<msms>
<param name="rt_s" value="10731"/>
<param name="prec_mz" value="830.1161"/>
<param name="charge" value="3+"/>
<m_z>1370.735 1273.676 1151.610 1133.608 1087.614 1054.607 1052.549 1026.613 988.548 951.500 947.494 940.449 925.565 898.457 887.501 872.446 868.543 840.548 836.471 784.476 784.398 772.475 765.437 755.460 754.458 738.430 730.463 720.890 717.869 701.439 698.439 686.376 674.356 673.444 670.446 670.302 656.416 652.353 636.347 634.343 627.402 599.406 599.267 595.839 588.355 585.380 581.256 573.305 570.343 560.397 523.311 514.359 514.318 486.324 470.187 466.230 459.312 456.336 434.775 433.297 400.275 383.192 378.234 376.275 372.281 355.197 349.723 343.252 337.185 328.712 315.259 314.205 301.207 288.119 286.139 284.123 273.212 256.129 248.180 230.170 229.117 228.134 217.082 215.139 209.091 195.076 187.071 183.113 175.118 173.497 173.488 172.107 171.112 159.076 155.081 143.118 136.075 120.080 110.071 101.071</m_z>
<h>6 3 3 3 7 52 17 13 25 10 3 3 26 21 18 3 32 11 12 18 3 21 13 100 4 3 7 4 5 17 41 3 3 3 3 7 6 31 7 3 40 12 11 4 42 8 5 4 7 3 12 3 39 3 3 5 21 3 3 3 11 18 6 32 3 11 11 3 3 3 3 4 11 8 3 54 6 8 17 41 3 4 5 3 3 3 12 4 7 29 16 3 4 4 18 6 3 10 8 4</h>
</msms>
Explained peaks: y1 +K[+229.1629] = 376.275; y2 +M[+15.9949] = 523.311; y3 +E = 652.353; y4 +I = 765.437; y5 +A = 836.471; y6 +D = 951.500; y7 +T = 1052.549; y8 +V = 1151.610; y11^2+ +PGE = 717.869; b1 +[+229.1629]-A = 301.207; b2 +V = 400.275; b3 +N = 514.318; b4 +I = 627.402; b5 +A = 698.439; b6 +G = 755.460; b7 +I = 868.543; b8 +G = 925.565; b9 +E = 1054.607; y2-CH4SO = 459.312; y3-CH4SO = 588.355; y3-H2O = 634.343; y4-CH4SO = 701.439; y5-CH4SO = 772.475; y6-CH4SO = 887.501; y7-CH4SO = 988.548; y8-CH4SO = 1087.614; y8-H2O = 1133.608; y10-CH4SO = 1273.676; y11-CH4SO = 1370.735; b6-NH3 = 738.430; a1 = 273.212; a2 = 372.281; a3 = 486.324; a4 = 599.406; a5 = 670.446; a7 = 840.548; a9 = 1026.613; internal GI-CO = 143.118; internal PG = 155.081; internal GE-CO = 159.076; internal GI = 171.112; internal GE = 187.071; internal TD = 217.082; internal NI = 228.134; internal EV = 229.117; internal GEP = 284.123; internal GEV = 286.139; internal TDA = 288.119; internal PGEV = 383.192; internal PGEVTD = 599.267; intact tag = 230.170
Putative peptide: [+229.1629]-AVNIAGIGEPGEVTDAIEM[+15.9949]K[+229.1629]
Match confidence: confident
Modified residues: a TMT 6/10/11-plex tag on the N-terminus, oxidation on M19 and a TMT 6/10/11-plex tag on K20 | Chemical formula: C102[13C]8H184N24[15N]2O36S | Calculated monoisotopic mass: 2487.3296 Da | Precursor error: -1.3 ppm | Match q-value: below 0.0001 | Observed mass: 2487.326 Da | Stretches of unproven order: P10-E12

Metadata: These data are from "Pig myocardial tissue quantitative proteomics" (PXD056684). Derived from Sus scrofa domesticus. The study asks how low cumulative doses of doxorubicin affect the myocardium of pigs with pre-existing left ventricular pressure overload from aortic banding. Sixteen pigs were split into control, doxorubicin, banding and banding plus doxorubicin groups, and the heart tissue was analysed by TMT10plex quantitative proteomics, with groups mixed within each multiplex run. Recorded for this sample: strain: Large White; material: myocardial tissue. Digest: trypsin. Instrument: Orbitrap Fusion; fragmentation: HCD.